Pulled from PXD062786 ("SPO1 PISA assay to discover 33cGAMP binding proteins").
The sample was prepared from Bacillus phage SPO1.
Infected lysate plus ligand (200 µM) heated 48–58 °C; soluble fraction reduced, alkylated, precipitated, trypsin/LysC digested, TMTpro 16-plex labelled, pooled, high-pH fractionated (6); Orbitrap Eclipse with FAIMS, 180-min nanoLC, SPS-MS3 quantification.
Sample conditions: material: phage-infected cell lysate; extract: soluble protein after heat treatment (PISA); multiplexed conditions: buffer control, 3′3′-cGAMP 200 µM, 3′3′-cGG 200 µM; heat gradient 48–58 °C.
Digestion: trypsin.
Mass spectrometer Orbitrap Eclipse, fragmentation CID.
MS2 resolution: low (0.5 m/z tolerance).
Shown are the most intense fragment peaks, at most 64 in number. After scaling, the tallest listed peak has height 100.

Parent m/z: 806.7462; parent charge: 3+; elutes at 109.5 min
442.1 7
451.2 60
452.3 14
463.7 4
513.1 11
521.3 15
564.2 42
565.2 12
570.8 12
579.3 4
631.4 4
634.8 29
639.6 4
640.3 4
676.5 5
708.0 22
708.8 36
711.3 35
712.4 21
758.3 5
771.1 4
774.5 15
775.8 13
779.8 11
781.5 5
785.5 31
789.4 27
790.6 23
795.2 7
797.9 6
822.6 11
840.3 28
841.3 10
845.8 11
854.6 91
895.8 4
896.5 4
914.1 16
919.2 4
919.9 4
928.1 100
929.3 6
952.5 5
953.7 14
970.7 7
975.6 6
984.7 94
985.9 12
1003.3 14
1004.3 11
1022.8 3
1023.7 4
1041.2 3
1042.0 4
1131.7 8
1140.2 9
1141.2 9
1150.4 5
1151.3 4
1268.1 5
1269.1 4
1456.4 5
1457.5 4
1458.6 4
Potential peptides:
* [TMTpro]-HAPSNDDVQM[Oxidation]YEFLK[TMTpro] (prob. 99%)
Formula: C95[13C]14H166N22[15N]4O33S | Theoretical neutral mass: 2417.2182 Da | Explained intensity: 69% | Cleavages seen: 11 of 14 | Observed mass: 2417.217 Da
Peak assignments: {"y1": 451.2, "y2": 564.2, "y3": 711.3, "y4": 840.3, "y5": 1003.3, "y6": 1150.4, "y7++": 639.6, "y13++": 953.7, "b1": 442.1, "b2": 513.1, "b6++": 463.7, "b7": 1041.2, "b7++": 521.3, "b8++": 570.8, "b9++": 634.8, "b10++": 708.8, "b12++": 854.6, "b13++": 928.1, "b14++": 984.7, "y10-H2O++": 795.2, "y12-H2O++": 895.8, "b12-NH3++ or b12-H2O++": 845.8, "y1 13C": 452.3, "y2 13C": 565.2, "y3 13C": 712.4, "y4 13C": 841.3, "y5 13C": 1004.3, "y6 13C": 1151.3}